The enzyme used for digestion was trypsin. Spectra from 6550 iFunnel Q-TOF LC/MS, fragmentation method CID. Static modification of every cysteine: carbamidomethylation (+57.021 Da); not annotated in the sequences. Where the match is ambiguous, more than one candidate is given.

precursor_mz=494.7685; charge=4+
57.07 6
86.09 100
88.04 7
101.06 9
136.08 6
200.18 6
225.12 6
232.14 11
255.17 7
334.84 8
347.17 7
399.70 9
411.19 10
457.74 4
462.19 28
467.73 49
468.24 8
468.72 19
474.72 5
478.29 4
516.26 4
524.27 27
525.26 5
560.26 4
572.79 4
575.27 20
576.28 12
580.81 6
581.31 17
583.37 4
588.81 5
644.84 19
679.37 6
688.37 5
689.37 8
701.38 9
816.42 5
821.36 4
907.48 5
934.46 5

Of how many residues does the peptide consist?
A total of 17 residues.

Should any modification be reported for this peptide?
No reportable modification.

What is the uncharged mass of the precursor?
From (m/z − 1.00728) × 4 we get 1975.045 Da.

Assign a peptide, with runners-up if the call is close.
AHHDVFNILLQLLDDGR 90%

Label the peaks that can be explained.
86.09 = imm. L/I | 232.14 = y2 | 347.17 = y3 | 399.70 = y7-H2O++ | 411.19 = b7++ | 462.19 = y4 | 467.73 = b8++ | 524.27 = b9++ | 560.26 = b5 | 575.27 = y5 | 580.81 = b10++ | 644.84 = b11++ | 688.37 = y6 | 701.38 = b12++ | 816.42 = y7 | 821.36 = b7 | 934.46 = b8